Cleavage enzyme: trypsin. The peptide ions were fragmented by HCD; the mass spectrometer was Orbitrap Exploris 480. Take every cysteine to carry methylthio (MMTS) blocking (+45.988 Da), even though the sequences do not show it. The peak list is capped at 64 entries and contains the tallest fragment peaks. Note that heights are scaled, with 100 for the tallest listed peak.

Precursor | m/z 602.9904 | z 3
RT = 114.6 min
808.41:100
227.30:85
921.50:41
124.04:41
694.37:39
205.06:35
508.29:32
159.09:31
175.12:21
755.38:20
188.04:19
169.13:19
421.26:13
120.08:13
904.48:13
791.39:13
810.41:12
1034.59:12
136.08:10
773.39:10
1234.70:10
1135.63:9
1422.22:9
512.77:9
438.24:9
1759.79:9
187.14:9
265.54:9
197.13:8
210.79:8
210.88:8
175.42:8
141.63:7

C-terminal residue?
It is arginine (R).

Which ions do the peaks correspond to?
- y1 +R, 175.12
- y3 +FV, 421.26
- y4 +S, 508.29
- y5 +W, 694.37
- y6 +N, 808.41
- y7 +L, 921.50
- y8 +I, 1034.59
- y9 +T, 1135.63
- y10 +V, 1234.70
- b2 +GM[Oxidation], 205.06
- b8, 773.39
- y7-NH3, 904.48
- b8-H2O, 755.38
- internal PV-CO, 169.13
- internal PV, 197.13
- imm. F, 120.08
- imm. W, 159.09

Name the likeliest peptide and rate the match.
1. GM[Oxidation]LTGPVTILNWSFVR (99%)

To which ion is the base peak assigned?
The signal at m/z 808.41 is annotated y6: the last 6 residues (NWSFVR), charge 1+.